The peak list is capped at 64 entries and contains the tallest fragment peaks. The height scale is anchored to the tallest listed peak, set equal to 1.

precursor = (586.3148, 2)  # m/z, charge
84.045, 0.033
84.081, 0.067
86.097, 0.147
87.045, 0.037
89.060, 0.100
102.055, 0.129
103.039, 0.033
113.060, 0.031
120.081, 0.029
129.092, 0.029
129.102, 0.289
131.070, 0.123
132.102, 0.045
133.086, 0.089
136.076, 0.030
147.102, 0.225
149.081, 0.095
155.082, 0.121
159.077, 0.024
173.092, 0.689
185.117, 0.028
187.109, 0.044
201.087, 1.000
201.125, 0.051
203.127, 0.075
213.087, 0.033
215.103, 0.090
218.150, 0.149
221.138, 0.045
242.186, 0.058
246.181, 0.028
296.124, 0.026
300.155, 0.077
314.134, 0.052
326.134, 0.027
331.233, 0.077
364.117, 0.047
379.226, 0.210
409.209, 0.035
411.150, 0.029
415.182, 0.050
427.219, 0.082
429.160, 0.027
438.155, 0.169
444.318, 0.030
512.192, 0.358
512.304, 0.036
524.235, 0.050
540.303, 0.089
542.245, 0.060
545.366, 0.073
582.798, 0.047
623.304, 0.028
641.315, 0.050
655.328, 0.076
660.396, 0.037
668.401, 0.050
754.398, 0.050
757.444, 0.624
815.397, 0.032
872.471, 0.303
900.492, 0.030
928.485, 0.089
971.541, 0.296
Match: AEVDPDTILKA, probability 99%
PTMs: none; Formula: C51H86N12O19; Mass error: +1.6 ppm; Share of listed intensity explained: 63%; Bond coverage: 8 of 10; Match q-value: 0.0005; Protein: Polymerase delta-interacting protein 3 (POLDIP3, Q9BY77); Location: 391-401; Precursor neutral mass: 1170.615 Da; Stretches of unproven order: A1-E2, K10-A11
Annotation: 84.05 = imm E-H2O; 84.08 = imm K-NH3; 86.10 = imm L/I; 102.06 = imm E; 173.09 = a2; 187.11 = internal VD-CO; 201.09 = b2; 201.13 = y2-NH3; 213.09 = internal DP; 215.10 = internal VD; 218.15 = y2; 242.19 = internal LK; 296.12 = internal PDT-H2O; 300.16 = b3; 314.13 = internal PDT; 331.23 = y3; 379.23 = y7++; 415.18 = b4; 427.22 = internal PDTI; 429.16 = internal DPDT; 444.32 = y4; 540.30 = internal PDTIL; 545.37 = y5; 660.40 = y6; 668.40 = internal PDTILK; 757.44 = y7; 872.47 = y8; 971.54 = y9

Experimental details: Species of origin: Homo sapiens. Experimental condition: strain: HMy2.C1R transfected with HLA-B*40:02; material: B lymphoblastoid cells; extract: HLA class I-bound peptides (W6/32 immunoaffinity, acid elution). No digest: the peptides were measured without adding a protease. The measurements used Q Exactive as the mass spectrometer and HCD for fragmentation.